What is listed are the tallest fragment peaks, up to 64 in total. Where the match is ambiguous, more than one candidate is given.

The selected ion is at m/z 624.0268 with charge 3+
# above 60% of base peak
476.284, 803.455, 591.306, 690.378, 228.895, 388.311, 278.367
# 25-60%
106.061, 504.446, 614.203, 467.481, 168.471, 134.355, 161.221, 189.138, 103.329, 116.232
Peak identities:
m/z 476.28: y4
m/z 591.31: y5
m/z 690.38: y6
m/z 803.46: y7
Plausible peptides:
1) LVEQGKDVVVLVDSLTR - good
PTMs: none
Chemical formula: C82H144N22O27
Monoisotopic mass: 1869.0571 Da
Precursor mass error: +0.8 ppm
Matched intensity: 32%
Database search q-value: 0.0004
Source protein: Transcription termination factor Rho (rho, A0A4P9CEK1)
Position in protein: 448-464
Species: Eubacterium maltosivorans
Observed mass: 1869.059 Da

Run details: The biological material was derived from Eubacterium maltosivorans. Experimental condition: material: cells; medium: basal medium with 2.5 g/L peptone and 2.5 g/L yeast extract; time: late exponential phase. Cleaved with trypsin. The fragmentation method was HCD, and the measurements were made on Orbitrap Exploris 480.